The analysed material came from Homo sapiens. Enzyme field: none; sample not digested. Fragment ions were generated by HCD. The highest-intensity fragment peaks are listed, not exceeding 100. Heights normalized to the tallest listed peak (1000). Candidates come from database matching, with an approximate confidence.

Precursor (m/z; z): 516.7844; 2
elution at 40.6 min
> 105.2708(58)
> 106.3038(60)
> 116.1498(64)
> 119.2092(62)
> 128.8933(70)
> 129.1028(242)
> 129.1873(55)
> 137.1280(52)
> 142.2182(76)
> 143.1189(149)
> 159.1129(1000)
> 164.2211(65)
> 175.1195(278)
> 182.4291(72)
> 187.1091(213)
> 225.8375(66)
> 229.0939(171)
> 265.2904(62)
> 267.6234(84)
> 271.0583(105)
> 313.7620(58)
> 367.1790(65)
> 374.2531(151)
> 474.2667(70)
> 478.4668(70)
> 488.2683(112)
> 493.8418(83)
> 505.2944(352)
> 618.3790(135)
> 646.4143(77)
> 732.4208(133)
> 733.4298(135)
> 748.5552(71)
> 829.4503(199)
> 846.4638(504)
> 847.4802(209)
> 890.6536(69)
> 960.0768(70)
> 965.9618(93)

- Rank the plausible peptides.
  SVNNLMAKR
Assignment confidence: firm
Alternative assignments: n/a

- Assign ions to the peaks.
  a(2) = 159.1129, y(1) = 175.1195, b(2) = 187.1091, internal NN = 229.0939, y(3) = 374.2531, y(4)-NH3 = 488.2683, y(4) = 505.2944, y(5) = 618.3790, y(6) = 732.4208, y(7) = 846.4638

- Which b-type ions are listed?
  b2.

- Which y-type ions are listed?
  y1, y3, y4, y5, y6 and y7.